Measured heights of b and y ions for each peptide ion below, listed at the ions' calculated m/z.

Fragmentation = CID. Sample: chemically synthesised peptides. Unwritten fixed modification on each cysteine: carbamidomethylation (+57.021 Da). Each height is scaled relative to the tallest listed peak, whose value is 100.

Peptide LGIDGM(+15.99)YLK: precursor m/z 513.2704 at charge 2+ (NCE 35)
147.1128 1 y1
171.1128 7 b2
260.1969 2 y2
284.1969 8 b3
314.1622 1 y5^2
399.2238 25 b4
423.2602 5 y3
428.2177 50 y7^2
456.2453 6 b5
456.7284 6 y8^2
570.2956 2 y4
603.2807 2 b6
627.3171 44 y5
742.3440 100 y6
766.3440 5 b7
855.4280 34 y7
879.4280 13 b8
912.4495 40 y8

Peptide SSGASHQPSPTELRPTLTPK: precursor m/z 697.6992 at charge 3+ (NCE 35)
232.0928 1 b3
244.1656 11 y2
264.1141 1 b6^2
280.1761 1 y5^2
303.1299 1 b4
328.1433 1 b7^2
345.2133 2 y3
390.1619 1 b5
420.1858 1 b9^2
458.2973 1 y4
463.2951 12 y8^2
519.2360 2 b11^2
527.2208 11 b6
559.3450 2 y5
626.8666 10 y11^2
640.2993 14 b13^2
655.2794 50 b7
656.3978 19 y6
670.3826 12 y12^2
718.3499 2 b14^2
718.9090 100 y13^2
752.3322 4 b8
782.9383 15 y14^2
812.4988 3 y7
817.4001 4 b16^2
839.3642 5 b9
851.4678 22 y15^2
873.9421 11 b17^2
894.9838 16 y16^2
924.4659 48 b18^2
925.5829 20 y8
930.5023 3 y17^2
936.4170 1 b10
959.0131 4 y18^2
972.9923 5 b19^2
1002.5291 1 y19^2
1037.4647 2 b11
1054.6255 1 y9
1155.6732 1 y10
1166.5072 7 b12
1252.7260 1 y11
1279.5913 1 b13
1339.7579 1 y12
1435.6924 1 b14
1436.8108 3 y13

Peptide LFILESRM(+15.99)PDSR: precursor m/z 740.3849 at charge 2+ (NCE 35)
261.1598 6 b2
262.1510 84 y2
374.2438 2 b3
377.1779 1 y3
389.1872 1 y6^2
430.2554 1 b7^2
474.2307 4 y4
487.3279 2 b4
497.2245 2 y8^2
503.7731 1 b8^2
552.2995 2 b9^2
553.7666 2 y9^2
609.8130 1 b10^2
610.3086 4 y10^2
616.3705 1 b5
621.2661 4 y5
653.3290 1 b11^2
683.8428 7 y11^2
703.4025 1 b6
859.5036 3 b7
864.3992 3 y7
993.4418 1 y8
1006.5390 2 b8
1106.5259 1 y9
1218.6188 14 b10
1219.6100 100 y10

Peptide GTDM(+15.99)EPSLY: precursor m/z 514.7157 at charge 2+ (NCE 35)
159.0764 1 b2
182.0812 66 y1
274.1034 1 b3
295.1652 12 y2
382.1973 5 y3
421.1388 11 b4
479.2500 61 y4
550.1813 42 b5
608.2926 12 y5
647.2341 6 b6
734.2662 11 b7
755.3280 1 y6
847.3502 100 b8

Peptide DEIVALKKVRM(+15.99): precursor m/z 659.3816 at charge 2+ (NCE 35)
245.0768 45 b2
322.1544 14 y2
339.2100 3 y5^2
358.1609 54 b3
385.2263 1 b7^2
395.7520 8 y6^2
421.2228 34 y3
431.2706 22 y7^2
449.2738 19 b8^2
457.2293 28 b4
480.8048 49 y8^2
498.8080 1 b9^2
528.2664 53 b5
537.3468 78 y9^2
549.3177 100 y4
576.8586 96 b10^2
601.8681 88 y10^2
641.3505 53 b6
677.4127 75 y5
769.4454 4 b7
790.4968 64 y6
861.5339 93 y7
897.5404 28 b8
960.6023 39 y8
996.6088 18 b9
1073.6864 4 y9
1152.7100 3 b10